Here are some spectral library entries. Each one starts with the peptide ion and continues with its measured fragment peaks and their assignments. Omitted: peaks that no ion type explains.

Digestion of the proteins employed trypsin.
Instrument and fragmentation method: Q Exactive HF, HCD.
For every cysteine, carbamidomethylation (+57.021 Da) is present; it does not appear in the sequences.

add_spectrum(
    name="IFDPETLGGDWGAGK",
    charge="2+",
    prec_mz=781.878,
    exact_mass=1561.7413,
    m_z=[120.081, 129.102, 130.086, 147.113, 159.092, 171.113, 185.092, 186.123, 187.144, 199.108, 204.134, 213.087, 215.139, 227.103, 233.165, 235.108, 261.160, 263.103, 275.172, 310.140, 328.151, 332.194, 342.130, 376.187, 441.237, 443.178, 518.273, 585.283, 594.288, 633.299, 690.321, 703.333, 747.342, 860.428, 943.460, 961.475, 1072.503, 1090.518, 1169.566, 1187.571, 1302.597, 1449.675],
    h=[100.0, 45.5, 9.9, 19.9, 12.9, 4.6, 14.0, 5.7, 6.8, 24.0, 21.9, 16.1, 6.5, 39.6, 75.0, 5.8, 24.0, 7.9, 11.9, 15.2, 24.7, 27.1, 12.2, 24.5, 7.1, 10.6, 46.9, 5.6, 9.1, 7.9, 20.3, 4.6, 93.6, 41.7, 5.0, 59.1, 8.4, 21.0, 8.2, 72.6, 22.7, 4.7],
    assignment=["immonium F", "y1-18", "y1-17", "y1", "immonium W", "internal LG", "internal DP-28", "y2-18", "internal TL-28", "internal PE-28", "y2", "internal DP", "internal TL", "internal PE", "a2", "internal FD-28", "b2", "internal FD", "y3", "internal PET-18", "internal PET", "y4", "internal DPE", "b3", "internal PETL", "internal DPET", "y5", "y12-18^2+", "y12^2+", "y6", "y7", "b6", "y8", "y9", "y10-18", "y10", "y11-18", "y11", "y12-18", "y12", "y13", "y14"]
)
Confidence in the match: 0.99

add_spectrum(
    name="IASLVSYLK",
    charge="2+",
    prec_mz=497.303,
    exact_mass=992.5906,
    m_z=[129.102, 130.086, 136.076, 141.066, 147.113, 157.133, 159.076, 173.128, 183.112, 185.128, 187.107, 201.123, 213.161, 251.103, 254.150, 260.197, 272.163, 300.193, 387.223, 423.262, 510.292, 609.356, 722.443, 809.475, 880.513],
    h=[42.7, 12.3, 49.1, 4.6, 31.1, 100.0, 6.4, 33.0, 7.1, 54.1, 6.9, 18.2, 5.9, 5.9, 13.8, 18.2, 14.1, 8.4, 4.6, 10.4, 27.5, 19.3, 6.1, 35.7, 27.0],
    assignment=["y1-18", "y1-17", "immonium Y", "internal AS-18", "y1", "a2", "internal AS", "internal SL-28", "internal SL-18", "b2", "internal VS", "internal SL", "internal LV", "internal SY", "b3-18", "y2", "b3", "internal SLV", "internal SLVS", "y3", "y4", "y5", "y6", "y7", "y8"]
)
Confidence in the match: 0.99

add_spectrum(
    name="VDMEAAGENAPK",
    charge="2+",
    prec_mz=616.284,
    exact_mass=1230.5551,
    m_z=[129.102, 130.086, 143.082, 147.113, 169.097, 187.108, 215.103, 219.080, 226.156, 233.096, 244.166, 247.075, 258.109, 261.090, 272.124, 301.115, 315.203, 332.127, 346.143, 372.151, 376.117, 429.246, 447.152, 475.186, 558.289, 686.347, 757.385, 868.416, 886.428, 1017.468, 1132.495],
    h=[39.8, 11.9, 8.2, 29.7, 23.9, 41.9, 79.0, 27.1, 13.5, 29.6, 85.4, 18.8, 7.5, 42.1, 6.8, 11.2, 18.5, 16.4, 15.4, 13.4, 18.6, 19.8, 12.8, 7.1, 7.2, 67.6, 100.0, 10.3, 46.4, 22.1, 20.8],
    assignment=["y1-18", "y1-17", "internal AA", "y1", "internal AP", "a2", "b2", "internal DM-28", "y2-18", "internal ME-28", "y2", "internal DM", "internal AGE", "internal ME", "internal EAA", "internal GEN", "y3", "internal MEA", "b3", "internal AGEN", "internal DME", "y4", "internal DMEA", "b4", "y5", "y7", "y8", "y9-18", "y9", "y10", "y11"]
)
Confidence in the match: 0.99